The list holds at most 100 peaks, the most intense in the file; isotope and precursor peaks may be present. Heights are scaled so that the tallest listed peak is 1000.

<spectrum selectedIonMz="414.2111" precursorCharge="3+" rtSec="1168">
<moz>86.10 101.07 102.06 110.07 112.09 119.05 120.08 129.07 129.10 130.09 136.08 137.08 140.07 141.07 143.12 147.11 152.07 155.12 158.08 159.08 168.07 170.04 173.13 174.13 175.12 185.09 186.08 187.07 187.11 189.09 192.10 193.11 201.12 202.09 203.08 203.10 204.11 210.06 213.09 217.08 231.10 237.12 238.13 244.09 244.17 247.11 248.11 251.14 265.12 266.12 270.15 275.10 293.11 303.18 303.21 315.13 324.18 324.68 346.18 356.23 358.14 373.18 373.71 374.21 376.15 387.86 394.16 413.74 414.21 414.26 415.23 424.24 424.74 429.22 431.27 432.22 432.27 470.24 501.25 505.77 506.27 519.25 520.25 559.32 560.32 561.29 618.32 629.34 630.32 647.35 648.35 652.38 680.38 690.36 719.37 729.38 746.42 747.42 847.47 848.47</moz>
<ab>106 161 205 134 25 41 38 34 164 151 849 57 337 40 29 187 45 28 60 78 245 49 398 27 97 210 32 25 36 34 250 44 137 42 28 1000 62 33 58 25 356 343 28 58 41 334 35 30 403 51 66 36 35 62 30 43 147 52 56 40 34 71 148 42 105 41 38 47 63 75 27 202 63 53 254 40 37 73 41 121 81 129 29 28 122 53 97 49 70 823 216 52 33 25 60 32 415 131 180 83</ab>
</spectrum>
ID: TEYTVSEQRK (confidence 0.99)
Modifications: none
Formula: C52H85N15O20
Theoretical neutral mass: 1239.6095 Da
Precursor mass error: +1.6 ppm
Explained intensity: 71%
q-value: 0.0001
Protein match: Large ribosomal subunit protein eL6 (rpl-6, P47991)
Position in protein: 164-173
Organism: Caenorhabditis elegans
Ion assignments: 101.07 imm Q, 102.06 imm E, 112.09 imm R-NH3, 129.10 y1-H2O, 130.09 y1-NH3, 136.08 imm Y, 137.08 imm Y+i, 147.11 y1, 173.13 internal TV-CO, 174.13 internal TV-CO+i, 187.11 internal VS, 189.09 internal SE-CO, 201.12 internal TV, 203.10 a2, 204.11 a2+i, 213.09 b2-H2O, 217.08 internal SE, 231.10 b2, 237.12 internal YT-CO, 238.13 internal YT-CO+i, 247.11 internal YT-H2O, 248.11 internal YT-H2O+i, 265.12 internal YT, 266.12 internal YT+i, 275.10 internal EY-H2O, 293.11 internal EY, 303.21 y2, 324.18 y5^2, 324.68 y5^2+i, 373.71 y6^2, 374.21 y6^2+i, 376.15 b3-H2O, 394.16 b3, 424.24 y7^2, 424.74 y7^2+i, 431.27 y3, 432.27 y3+i, 505.77 y8^2, 506.27 y8^2+i, 560.32 y4, 629.34 y5-H2O, 630.32 y5-NH3, 647.35 y5, 648.35 y5+i, 729.38 y6-NH3, 746.42 y6, 747.42 y6+i, 847.47 y7, 848.47 y7+i

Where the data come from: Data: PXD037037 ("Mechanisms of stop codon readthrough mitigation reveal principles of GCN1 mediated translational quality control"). The study covers Caenorhabditis elegans and Homo sapiens. The enzyme used for digestion was trypsin. Setup: Q Exactive HF, HCD.